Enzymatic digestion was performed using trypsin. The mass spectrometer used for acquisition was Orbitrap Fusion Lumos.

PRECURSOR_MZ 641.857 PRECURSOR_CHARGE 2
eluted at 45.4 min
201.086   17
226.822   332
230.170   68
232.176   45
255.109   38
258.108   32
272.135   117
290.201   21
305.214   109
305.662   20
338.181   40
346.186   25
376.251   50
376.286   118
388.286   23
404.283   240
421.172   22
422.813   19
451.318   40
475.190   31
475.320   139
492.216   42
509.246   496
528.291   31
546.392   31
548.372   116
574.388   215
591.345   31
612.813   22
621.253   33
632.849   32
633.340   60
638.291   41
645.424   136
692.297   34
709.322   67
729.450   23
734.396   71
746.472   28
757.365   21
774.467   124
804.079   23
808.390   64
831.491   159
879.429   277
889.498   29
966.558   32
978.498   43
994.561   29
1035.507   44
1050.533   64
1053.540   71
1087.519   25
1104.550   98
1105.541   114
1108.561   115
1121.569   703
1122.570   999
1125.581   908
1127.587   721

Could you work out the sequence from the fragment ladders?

Precursor m/z 641.857 at 2+ works out to 1281.699 Da neutral mass.

Take water plus a proton (19.018) as the start and read the y series from the C-terminus:
y ion 509.246: +490.228 = a gap, left open
y ion 638.291: +129.045 = E
y ion 709.322: +71.031 = A
y ion 808.390: +99.068 = V
y ion 879.429: +71.039 = A
Subtract the last y ion from the whole peptide (MH+): 403.28 = V with the terminal +304.21

From the N-terminus, the b series, with one proton (1.007) as its origin:
b1 404.283: +403.276 = V with the terminal +304.21
b2 475.320: +71.037 = A
b3 574.388: +99.068 = V
b4 645.424: +71.036 = A
b5 774.467: +129.043 = E
b6 831.491: +57.024 = G
b7 994.561: +163.070 = Y
Remainder from the last b ion to MH+ minus water: 270.14 = perhaps N + R (order unknown)

So far the sequence reads [+304.2071]-VAVAEGY[gap 270.14], with masses in place of the unread parts.

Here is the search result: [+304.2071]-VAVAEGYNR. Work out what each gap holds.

270.14 = NR (calculated 270.144)
Total: 1281.700 Da calculated, 1281.699 Da from the precursor.

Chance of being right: 99%
Assigned peaks: 258.108 [internal-AEG], 272.135 [y2-NH3], 305.214 [cleaved tag], 376.286 [a1], 404.283 [b1], 421.172 [internal-AEGY], 475.320 [b2], 492.216 [y4-NH3], 509.246 [y4], 546.392 [a3], 574.388 [b3], 621.253 [y5-NH3], 632.849 [prec-H2O²⁺], 633.340 [prec-NH3²⁺], 638.291 [y5], 645.424 [b4], 692.297 [y6-NH3], 709.322 [y6], 746.472 [a5], 774.467 [b5], 808.390 [y7], 831.491 [b6], 879.429 [y8], 966.558 [a7], 994.561 [b7]